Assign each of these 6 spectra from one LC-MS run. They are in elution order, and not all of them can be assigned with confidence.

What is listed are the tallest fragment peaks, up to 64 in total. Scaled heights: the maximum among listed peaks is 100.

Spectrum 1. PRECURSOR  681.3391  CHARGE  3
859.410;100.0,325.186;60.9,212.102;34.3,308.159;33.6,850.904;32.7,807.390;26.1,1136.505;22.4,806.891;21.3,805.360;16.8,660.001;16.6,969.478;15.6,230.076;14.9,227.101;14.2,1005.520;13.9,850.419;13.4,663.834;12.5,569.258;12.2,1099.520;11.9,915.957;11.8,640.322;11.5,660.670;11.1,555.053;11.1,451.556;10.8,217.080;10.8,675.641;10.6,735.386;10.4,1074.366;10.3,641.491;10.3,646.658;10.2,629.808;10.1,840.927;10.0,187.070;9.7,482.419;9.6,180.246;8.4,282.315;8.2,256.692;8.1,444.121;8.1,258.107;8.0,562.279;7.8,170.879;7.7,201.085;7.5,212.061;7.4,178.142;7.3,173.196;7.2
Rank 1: NPLPSKETIEQEK[Carbamidomethyl]QAGES (confidence 20%); else NPLPSKETIEQE[Carbamidomethyl]KQAGES (confidence 15%)
These differ only in where the modification sits.
Annotation (top candidate): 859.410 [y15++], 325.186 [b3], 212.102 [b2], 308.159 [b3-NH3], 850.904 [y15-NH3++], 805.360 [y7], 850.419 [b8-NH3], 915.957 [y16++], 217.080 [y2-H2O], 187.070 [internal-GE], 258.107 [internal-EQ]

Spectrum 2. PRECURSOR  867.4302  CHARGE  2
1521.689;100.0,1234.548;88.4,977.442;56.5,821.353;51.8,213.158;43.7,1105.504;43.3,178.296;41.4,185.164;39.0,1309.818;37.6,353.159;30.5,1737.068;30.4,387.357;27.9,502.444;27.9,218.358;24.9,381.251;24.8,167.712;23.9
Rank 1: VISSIEQK[Formyl]TSADGNEK (confidence 40%)
Annotation: 1521.689 [y14], 1234.548 [y11], 977.442 [y9], 821.353 [y8], 213.158 [b2], 1105.504 [y10], 185.164 [a2]

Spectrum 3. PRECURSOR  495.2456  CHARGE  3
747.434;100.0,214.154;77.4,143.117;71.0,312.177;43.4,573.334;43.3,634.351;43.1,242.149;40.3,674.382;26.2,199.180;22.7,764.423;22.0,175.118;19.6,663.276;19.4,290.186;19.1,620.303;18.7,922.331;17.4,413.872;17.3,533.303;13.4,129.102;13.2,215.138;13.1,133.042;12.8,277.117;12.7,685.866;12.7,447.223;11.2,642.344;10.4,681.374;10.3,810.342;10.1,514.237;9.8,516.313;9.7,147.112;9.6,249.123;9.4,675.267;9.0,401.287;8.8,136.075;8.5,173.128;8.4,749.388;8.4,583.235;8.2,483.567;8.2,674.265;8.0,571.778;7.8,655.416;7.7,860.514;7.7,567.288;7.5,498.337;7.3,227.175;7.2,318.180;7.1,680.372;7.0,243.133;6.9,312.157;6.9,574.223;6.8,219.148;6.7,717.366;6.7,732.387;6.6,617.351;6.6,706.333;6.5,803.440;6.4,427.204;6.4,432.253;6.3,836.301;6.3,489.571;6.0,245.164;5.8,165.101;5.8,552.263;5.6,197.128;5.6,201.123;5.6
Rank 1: unknown

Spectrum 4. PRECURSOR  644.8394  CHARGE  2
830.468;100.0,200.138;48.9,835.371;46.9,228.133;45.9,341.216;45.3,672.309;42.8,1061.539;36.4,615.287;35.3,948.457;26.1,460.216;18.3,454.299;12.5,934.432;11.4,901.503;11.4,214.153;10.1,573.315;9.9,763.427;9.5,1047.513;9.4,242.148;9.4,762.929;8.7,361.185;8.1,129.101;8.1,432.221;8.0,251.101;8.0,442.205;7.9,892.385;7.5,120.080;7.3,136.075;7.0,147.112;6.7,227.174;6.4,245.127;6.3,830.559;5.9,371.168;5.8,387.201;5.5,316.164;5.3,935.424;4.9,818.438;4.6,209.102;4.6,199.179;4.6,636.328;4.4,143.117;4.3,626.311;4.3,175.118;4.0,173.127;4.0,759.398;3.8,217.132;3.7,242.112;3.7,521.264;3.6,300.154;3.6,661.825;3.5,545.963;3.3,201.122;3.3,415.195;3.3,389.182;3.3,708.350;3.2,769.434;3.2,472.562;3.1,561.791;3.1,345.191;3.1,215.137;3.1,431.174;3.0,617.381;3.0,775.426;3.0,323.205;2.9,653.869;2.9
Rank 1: [Carbamidomethyl]-GILLYGPPGC[Carbamidomethyl]GK (confidence 65%)
Annotation: 200.138 [a2], 835.371 [y8], 228.133 [b2], 341.216 [b3], 672.309 [y7], 1061.539 [y10], 615.287 [y6], 948.457 [y9], 454.299 [b4], 129.101 [y1-H2O], 136.075 [imm(Y)], 147.112 [y1], 227.174 [internal-IL], 199.179 [internal-IL-CO], 636.328 [parent-NH3++], 415.195 [internal-YGPP], 323.205 [b3-H2O]

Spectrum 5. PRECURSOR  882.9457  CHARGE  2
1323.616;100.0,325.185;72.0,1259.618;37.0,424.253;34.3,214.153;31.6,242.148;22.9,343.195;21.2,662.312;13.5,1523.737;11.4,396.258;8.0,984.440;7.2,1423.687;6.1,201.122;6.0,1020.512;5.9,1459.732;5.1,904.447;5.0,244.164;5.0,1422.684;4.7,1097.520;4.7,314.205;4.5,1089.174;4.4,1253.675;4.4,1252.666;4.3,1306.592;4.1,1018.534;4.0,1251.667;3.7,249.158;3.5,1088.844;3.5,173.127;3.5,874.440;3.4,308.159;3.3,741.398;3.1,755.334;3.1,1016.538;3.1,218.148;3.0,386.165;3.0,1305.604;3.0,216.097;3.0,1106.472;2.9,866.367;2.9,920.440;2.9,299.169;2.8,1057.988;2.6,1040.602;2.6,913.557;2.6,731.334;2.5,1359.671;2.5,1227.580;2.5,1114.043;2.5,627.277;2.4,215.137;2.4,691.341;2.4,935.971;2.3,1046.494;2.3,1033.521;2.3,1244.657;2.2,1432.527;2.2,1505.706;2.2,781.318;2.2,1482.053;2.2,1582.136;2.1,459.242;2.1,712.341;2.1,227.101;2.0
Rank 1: [Carbamidomethyl]-ALTVPELTQQM[Oxidation]FDAK (confidence 70%)
Annotation: 1323.616 [y11], 325.185 [b3-H2O], 1259.618 [y11-CH4SO], 424.253 [b4-H2O], 214.153 [a2], 242.148 [b2], 343.195 [b3], 662.312 [y11++], 1523.737 [y13], 984.440 [y8], 1423.687 [y12 iso1], 201.122 [y2-NH3], 1459.732 [y13-CH4SO], 1422.684 [y12], 1097.520 [y9], 314.205 [internal-LTV], 1306.592 [y11-NH3], 755.334 [y6], 218.148 [y2], 1305.604 [y11-H2O], 866.367 [y7-NH3], 920.440 [y8-CH4SO], 627.277 [y5], 215.137 [internal-LT], 691.341 [y6-CH4SO], 1033.521 [y9-CH4SO], 227.101 [internal-PE]

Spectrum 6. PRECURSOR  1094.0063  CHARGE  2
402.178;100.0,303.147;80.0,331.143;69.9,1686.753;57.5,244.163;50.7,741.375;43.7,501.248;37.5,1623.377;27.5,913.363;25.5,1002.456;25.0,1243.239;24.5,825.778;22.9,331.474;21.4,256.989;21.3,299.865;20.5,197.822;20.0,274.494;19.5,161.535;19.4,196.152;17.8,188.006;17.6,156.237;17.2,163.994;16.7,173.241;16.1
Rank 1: [Carbamidomethyl]-C[Carbamidomethyl]IAVGESDGSIWNPDGIDPK (confidence 40%)
Annotation: 402.178 [b3], 303.147 [a2], 331.143 [b2], 1686.753 [y16], 244.163 [y2], 741.375 [y7], 501.248 [b4]

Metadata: Taxonomy: Homo sapiens. Proteins were proteolysed with trypsin. Note that the data were acquired on Orbitrap Fusion Lumos with HCD fragmentation.